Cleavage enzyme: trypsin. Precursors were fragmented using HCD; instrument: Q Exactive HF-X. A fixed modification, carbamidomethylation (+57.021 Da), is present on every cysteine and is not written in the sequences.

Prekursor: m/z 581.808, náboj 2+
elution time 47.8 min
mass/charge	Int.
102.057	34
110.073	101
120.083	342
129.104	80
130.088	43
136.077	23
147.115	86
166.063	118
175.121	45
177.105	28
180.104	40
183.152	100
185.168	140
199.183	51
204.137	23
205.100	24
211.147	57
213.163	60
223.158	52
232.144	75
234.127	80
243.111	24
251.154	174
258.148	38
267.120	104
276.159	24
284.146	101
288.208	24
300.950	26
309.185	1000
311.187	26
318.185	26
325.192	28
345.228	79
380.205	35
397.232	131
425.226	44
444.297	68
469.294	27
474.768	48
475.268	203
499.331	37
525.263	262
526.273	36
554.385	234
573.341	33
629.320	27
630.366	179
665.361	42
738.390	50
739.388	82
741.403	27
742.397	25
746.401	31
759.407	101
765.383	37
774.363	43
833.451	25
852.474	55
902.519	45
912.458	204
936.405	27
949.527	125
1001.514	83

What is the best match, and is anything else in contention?
- IHFDNFLEK (confidence 99%)

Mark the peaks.
147.115 is y1 | 276.159 is y2 | 765.383 is y6 | 912.458 is y7 | 525.263 is y8++ | 251.154 is b2 | 774.363 is b6 | 129.104 is y1-H2O | 130.088 is y1-NH3 | 258.148 is y2-H2O | 223.158 is a2 | 102.057 is imm. E | 110.073 is imm. H | 120.083 is imm. F

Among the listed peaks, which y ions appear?
y1, y2, y6, y7 and y8.

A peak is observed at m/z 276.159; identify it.
Identity of m/z 276.159: y2 - the last 2 residues (EK), charge 1+.

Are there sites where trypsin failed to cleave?
No missed sites.